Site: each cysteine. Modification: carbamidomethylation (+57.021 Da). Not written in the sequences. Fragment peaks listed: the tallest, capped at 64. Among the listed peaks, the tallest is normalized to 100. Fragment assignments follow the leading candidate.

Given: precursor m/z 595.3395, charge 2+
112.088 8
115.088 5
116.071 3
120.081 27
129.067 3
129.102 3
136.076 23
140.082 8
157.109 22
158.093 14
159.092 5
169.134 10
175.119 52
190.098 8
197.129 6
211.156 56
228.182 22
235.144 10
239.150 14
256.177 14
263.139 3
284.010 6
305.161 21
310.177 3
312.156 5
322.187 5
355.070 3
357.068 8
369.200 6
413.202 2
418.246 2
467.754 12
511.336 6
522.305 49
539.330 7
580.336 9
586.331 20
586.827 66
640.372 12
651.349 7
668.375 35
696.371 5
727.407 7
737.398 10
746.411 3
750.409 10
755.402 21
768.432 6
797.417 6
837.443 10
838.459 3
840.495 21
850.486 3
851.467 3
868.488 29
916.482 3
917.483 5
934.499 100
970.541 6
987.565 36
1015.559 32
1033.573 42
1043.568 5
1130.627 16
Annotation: 175.119 -> y1, 322.187 -> y2, 522.305 -> y4, 651.349 -> y5, 750.409 -> y6, 837.443 -> y7, 934.499 -> y8, 467.754 -> y8++, 1033.573 -> y9, 256.177 -> b2, 539.330 -> b5, 668.375 -> b6, 755.402 -> b7, 868.488 -> b8, 1015.559 -> b9, 157.109 -> y1-H2O, 158.093 -> y1-NH3, 305.161 -> y2-NH3, 418.246 -> y3-NH3, 916.482 -> y8-H2O, 917.483 -> y8-NH3, 239.150 -> b2-NH3, 737.398 -> b7-H2O, 369.200 -> b7-H2O++, 850.486 -> b8-H2O, 851.467 -> b8-NH3, 228.182 -> a2, 511.336 -> a5, 727.407 -> a7, 840.495 -> a8, 987.565 -> a9, 586.331 -> p-H2O++, 586.827 -> p-NH3++, 169.134 -> internal VP-CO, 197.129 -> internal VP, 413.202 -> internal PSVE, 112.088 -> imm. R-NH3, 120.081 -> imm. F
Peptide call: RVPSVESLFR (high, 99%)
Molecular formula: C53H88N16O15; Calculated mass: 1188.6615 Da; Mass error: +2.5 ppm; Matched intensity: 77%; Taxon: Homo sapiens; Measured neutral mass: 1188.664 Da; Residues whose order the peaks leave open: none

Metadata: Taxonomy: Homo sapiens. Fragmentation type: HCD.